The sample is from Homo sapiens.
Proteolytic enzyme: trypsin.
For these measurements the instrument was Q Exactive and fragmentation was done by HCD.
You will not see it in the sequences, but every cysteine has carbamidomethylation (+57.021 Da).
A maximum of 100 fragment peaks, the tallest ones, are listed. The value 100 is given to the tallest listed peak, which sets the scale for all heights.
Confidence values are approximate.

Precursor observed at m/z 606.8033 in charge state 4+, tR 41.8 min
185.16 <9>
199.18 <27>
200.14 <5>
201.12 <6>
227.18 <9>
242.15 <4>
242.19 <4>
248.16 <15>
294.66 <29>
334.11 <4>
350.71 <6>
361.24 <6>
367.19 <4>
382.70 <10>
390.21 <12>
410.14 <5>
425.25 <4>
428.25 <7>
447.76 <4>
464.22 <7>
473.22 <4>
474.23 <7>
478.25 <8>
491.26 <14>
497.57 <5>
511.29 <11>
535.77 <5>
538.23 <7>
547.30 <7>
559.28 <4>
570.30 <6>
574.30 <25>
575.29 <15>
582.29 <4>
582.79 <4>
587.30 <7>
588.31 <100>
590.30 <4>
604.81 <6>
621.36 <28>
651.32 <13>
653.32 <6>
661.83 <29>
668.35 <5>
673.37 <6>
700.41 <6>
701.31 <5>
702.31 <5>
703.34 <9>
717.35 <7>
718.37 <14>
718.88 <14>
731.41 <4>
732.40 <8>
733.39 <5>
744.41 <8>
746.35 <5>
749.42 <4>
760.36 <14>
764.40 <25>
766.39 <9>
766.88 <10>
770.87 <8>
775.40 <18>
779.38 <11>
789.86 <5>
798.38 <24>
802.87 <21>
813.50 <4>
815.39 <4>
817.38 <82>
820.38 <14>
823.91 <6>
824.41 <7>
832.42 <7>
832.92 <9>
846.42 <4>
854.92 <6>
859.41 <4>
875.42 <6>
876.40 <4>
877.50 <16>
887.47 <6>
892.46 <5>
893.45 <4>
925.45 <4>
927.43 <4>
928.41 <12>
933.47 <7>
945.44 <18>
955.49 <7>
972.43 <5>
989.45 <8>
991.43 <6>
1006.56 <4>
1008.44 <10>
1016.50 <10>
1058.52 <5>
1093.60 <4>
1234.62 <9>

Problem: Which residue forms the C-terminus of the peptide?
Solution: Lysine (K).

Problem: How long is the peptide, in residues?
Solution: Residue count: 20.

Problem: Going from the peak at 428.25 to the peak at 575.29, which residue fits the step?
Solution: Gap of 147.04 observed, consistent with residue mass 147.04 for methionine (M) with oxidation.

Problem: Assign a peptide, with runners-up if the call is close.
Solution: KLGEM(ox)WNNLNDSEKQPYITK (prob. 99%)

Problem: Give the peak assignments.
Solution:
  242.19 b2
  248.16 y2
  334.11 int(GEM(ox))
  361.24 y3
  428.25 b4
  511.29 b5-CH4SO
  547.30 y9^2
  575.29 b5
  604.81 y10^2
  621.36 y5
  653.32 y11-NH3^2
  661.83 y11^2
  701.31 b12-NH3^2
  718.37 y12^2
  718.88 y12^2 isotope
  731.41 y6-H2O
  732.40 y6-NH3
  749.42 y6
  766.39 y13-H2O^2
  766.88 y13-NH3^2
  775.40 y13^2
  823.91 y14-NH3^2
  824.41 y14-NH3^2 isotope
  832.42 y14^2
  832.92 y14^2 isotope
  875.42 b7
  925.45 y15^2
  972.43 b8-NH3
  989.45 b8
  1006.56 y8
  1093.60 y9

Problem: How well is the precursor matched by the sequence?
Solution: m/z calculated: 606.8021. Resulting error: +2.1 ppm.